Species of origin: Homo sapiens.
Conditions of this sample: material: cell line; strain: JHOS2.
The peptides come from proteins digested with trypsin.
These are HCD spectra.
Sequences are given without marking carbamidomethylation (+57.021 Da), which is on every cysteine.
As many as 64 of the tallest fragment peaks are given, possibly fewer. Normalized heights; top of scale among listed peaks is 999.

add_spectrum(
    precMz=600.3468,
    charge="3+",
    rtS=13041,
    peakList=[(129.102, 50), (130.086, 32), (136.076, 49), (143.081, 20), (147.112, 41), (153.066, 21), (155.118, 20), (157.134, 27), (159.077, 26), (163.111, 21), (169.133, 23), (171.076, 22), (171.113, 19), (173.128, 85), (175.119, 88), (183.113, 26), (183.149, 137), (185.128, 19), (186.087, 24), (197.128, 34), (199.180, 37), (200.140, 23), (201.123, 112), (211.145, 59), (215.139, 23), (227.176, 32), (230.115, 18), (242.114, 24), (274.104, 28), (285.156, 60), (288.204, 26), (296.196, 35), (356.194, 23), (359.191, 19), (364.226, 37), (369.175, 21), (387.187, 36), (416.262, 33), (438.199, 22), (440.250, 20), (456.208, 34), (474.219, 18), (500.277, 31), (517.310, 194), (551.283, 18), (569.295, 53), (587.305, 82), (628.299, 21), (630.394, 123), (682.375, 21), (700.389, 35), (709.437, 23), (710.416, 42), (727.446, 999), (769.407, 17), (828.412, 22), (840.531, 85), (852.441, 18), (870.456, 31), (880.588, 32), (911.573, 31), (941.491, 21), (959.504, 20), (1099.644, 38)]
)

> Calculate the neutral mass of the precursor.
1798.019 Da = 3 × (m/z − 1.00728).

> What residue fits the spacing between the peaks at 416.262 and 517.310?
That is a gap of 101.048, so it matches threonine (T) (residue mass 101.048).

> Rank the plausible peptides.
LSLSN(deam)AISTALPLTQLR 0.99

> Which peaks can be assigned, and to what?
int. AI-CO at 157.13 | a2+ at 173.13 | y1+ at 175.12 | b2-H2O+ at 183.11 | int. LP-CO at 183.15 | int. AI at 185.13 | int. LT-H2O at 197.13 | b2+ at 201.12 | int. LP at 211.15 | int. LT at 215.14 | int. TQ at 230.12 | int. SN(deam)A at 274.10 | y2+ at 288.20 | b3-H2O+ at 296.20 | y6++ at 364.23 | int. LSN(deam)A at 387.19 | y3+ at 416.26 | int. PLTQ at 440.25 | y4+ at 517.31 | b6-H2O+ at 569.30 | b6+ at 587.31 | y5+ at 630.39 | b7-H2O+ at 682.38 | b7+ at 700.39 | y6-H2O+ at 709.44 | y6-NH3+ at 710.42 | y6+ at 727.45 | b8-H2O+ at 769.41 | y7+ at 840.53 | b9-H2O+ at 870.46 | y8+ at 911.57 | b10-H2O+ at 941.49 | b10+ at 959.50 | y10+ at 1099.64

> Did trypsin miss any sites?
None.